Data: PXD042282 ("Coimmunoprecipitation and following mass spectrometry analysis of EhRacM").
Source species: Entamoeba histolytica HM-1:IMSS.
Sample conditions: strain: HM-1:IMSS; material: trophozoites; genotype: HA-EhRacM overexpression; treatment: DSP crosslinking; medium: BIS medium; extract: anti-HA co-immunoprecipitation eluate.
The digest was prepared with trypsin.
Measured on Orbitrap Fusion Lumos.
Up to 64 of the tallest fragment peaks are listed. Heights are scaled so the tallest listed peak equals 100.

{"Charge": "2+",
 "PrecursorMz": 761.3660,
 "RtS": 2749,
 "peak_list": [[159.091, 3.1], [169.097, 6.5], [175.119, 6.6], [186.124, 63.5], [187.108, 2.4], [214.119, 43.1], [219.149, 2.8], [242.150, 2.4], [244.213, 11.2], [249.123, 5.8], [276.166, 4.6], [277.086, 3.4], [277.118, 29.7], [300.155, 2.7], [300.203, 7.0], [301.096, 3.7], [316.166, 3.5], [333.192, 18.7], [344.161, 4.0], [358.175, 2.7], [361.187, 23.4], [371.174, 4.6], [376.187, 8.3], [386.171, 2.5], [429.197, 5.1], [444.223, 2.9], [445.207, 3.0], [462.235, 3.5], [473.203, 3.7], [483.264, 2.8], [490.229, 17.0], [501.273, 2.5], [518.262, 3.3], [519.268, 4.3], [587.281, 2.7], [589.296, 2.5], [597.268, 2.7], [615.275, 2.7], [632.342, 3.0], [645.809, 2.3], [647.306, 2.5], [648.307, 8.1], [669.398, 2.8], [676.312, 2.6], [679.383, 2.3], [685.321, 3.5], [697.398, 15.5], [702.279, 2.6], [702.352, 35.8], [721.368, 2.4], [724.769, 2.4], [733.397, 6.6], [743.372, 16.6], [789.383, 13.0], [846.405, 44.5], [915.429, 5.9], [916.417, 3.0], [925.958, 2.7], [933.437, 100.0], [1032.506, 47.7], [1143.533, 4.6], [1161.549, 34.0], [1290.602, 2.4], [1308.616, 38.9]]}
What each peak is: 175.119: y1 | 276.166: y2 | 702.352: y6 | 789.383: y7 | 846.405: y8 | 933.437: y9 | 1032.506: y10 | 1161.549: y11 | 1308.616: y12 | 214.119: b2 | 361.187: b3 | 490.229: b4 | 589.296: b5 | 685.321: y6-NH3 | 915.429: y9-H2O | 916.417: y9-NH3 | 1143.533: y11-H2O | 1290.602: y12-H2O | 645.809: y12-H2O++ | 344.161: b3-NH3 | 473.203: b4-NH3 | 186.124: a2 | 333.192: a3 | 462.235: a4 | 169.097: internal VS-H2O | 187.108: internal VS | 249.123: internal FE-CO | 277.118: internal FE | 358.175: internal VFE-H2O | 376.187: internal VFE
Rank 1: NVFEVSGSPNSQTR
Reliability: 99%
Alternatives: n/a
Mods: none
Matched intensity: 80%
Backbone bonds with an ion: 9 of 13
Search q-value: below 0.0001